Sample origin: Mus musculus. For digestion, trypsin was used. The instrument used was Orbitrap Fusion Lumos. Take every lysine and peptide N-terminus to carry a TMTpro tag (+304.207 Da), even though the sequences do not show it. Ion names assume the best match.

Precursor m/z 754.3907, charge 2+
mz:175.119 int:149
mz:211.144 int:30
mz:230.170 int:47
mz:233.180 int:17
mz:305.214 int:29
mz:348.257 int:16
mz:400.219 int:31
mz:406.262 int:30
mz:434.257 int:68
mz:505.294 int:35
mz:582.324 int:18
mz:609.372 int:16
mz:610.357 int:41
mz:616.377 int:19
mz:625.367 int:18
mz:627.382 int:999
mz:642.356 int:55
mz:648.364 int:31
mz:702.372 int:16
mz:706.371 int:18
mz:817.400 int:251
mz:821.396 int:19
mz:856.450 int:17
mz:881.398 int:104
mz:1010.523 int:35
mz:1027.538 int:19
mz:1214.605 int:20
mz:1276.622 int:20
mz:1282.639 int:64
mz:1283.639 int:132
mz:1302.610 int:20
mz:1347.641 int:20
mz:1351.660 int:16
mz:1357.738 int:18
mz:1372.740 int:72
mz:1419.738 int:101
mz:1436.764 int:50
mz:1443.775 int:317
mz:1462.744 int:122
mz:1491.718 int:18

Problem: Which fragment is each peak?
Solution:
y1 +R 175.119
y5 627.382
y7 +ND 856.450
b1 +E 434.257
b2 +A 505.294
b5 +M[+15.9949]ND 881.398
y3-NH3 400.219
y5-H2O 609.372
y5-NH3 610.357
y9-CH4SO 1010.523
b4-CH4SO 702.372
b5-CH4SO 817.400
b7-CH4SO 1027.538
a1 406.262
internal PL 211.144
tag ion 305.214

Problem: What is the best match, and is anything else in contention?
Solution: EAM[+15.9949]NDPLLER
Match confidence: confident

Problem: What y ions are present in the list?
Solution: y1, y5 and y7.

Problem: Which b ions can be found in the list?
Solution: b1, b2 and b5.

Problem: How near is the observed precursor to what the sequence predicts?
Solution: Against the calculated m/z of 754.3909, the error is -0.3 ppm.